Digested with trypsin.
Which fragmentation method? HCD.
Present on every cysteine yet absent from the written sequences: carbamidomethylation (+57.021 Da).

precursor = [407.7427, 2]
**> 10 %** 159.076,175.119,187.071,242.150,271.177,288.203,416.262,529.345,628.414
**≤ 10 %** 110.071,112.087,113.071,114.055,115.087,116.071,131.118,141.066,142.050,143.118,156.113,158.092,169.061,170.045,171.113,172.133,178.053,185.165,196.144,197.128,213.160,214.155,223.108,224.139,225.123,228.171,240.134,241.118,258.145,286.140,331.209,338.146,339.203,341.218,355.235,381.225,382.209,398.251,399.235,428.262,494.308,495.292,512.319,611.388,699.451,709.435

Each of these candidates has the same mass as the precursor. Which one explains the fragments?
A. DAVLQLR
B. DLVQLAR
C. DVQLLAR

The answer is A, DAVLQLR.

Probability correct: 0.99
Fragment assignments:
175.119: y1
288.203: y2
416.262: y3
529.345: y4
628.414: y5
699.451: y6
187.071: b2
286.140: b3
158.092: y1-NH3
271.177: y2-NH3
398.251: y3-H2O
512.319: y4-NH3
611.388: y5-NH3
169.061: b2-H2O
159.076: a2
258.145: a3
143.118: internal AV-CO
171.113: internal AV
185.165: internal VL-CO
213.160: internal VL
214.155: internal LQ-CO
242.150: internal LQ
341.218: internal VLQ
355.235: internal LQL
112.087: R-NH3 immonium